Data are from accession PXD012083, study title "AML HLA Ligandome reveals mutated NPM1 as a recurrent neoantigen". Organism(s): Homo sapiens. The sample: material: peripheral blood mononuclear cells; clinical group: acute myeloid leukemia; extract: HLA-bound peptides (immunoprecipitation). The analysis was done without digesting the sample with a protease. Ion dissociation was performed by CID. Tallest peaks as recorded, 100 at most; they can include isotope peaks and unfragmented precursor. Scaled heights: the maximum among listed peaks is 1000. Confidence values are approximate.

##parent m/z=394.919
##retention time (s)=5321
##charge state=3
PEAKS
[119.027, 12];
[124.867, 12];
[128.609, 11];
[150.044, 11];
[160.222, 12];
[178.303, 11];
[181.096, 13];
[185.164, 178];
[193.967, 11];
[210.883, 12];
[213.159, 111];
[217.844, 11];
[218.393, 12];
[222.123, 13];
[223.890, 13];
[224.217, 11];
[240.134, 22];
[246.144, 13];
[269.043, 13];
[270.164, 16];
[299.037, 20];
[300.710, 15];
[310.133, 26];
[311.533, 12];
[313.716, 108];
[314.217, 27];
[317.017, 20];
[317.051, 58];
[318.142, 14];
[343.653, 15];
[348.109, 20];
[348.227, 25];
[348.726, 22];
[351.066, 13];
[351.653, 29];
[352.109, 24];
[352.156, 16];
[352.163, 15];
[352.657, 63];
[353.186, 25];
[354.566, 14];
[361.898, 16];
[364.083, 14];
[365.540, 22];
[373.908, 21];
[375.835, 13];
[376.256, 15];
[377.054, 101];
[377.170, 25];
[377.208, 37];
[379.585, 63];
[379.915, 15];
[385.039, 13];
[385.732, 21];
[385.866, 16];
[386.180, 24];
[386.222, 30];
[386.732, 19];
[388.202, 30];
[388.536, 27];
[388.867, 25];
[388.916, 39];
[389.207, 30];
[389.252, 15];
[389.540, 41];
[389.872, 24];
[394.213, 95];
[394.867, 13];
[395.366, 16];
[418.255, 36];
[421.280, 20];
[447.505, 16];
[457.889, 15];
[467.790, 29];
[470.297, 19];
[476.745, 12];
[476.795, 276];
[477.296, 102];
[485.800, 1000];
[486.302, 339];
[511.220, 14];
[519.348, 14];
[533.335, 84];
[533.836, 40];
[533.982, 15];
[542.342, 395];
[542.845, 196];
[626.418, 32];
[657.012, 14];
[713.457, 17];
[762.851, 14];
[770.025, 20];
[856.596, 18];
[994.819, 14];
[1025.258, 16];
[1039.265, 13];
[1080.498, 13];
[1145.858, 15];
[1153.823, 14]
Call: VLEKSPGKLLV, near certain, 99%
Mods: none; Formula: C55H99N13O15; Calculated monoisotopic mass: 1181.7384 Da; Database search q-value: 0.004; Protein match: Methyl-CpG-binding protein 2 (MECP2, P51608); Protein's organism: Homo sapiens; Neutral mass: 1181.735 Da; Residues the ladder does not order: P6-L9
Fragment assignments:
y9 2+ 485.800
y10 2+ 542.342
y9 2+ iso1 486.302
b9 2+ 476.795
y10 2+ iso1 542.845
a2 185.164
b2 213.159
y6 2+ 313.716
b9 2+ iso1 477.296
b10 2+ 533.335
b10 2+ iso1 533.836
precursor-H2O 3+ 388.916
y6 626.418
b9-H2O 2+ 467.790
y6 2+ iso1 314.217
y7-H2O 2+ 348.227
y7-H2O 2+ iso1 348.726
y8 2+ 421.280
b4 470.297
y7 713.457
y10 3+ 361.898
b5-H2O 2+ 270.164
precursor-H2O 3+ iso1 389.252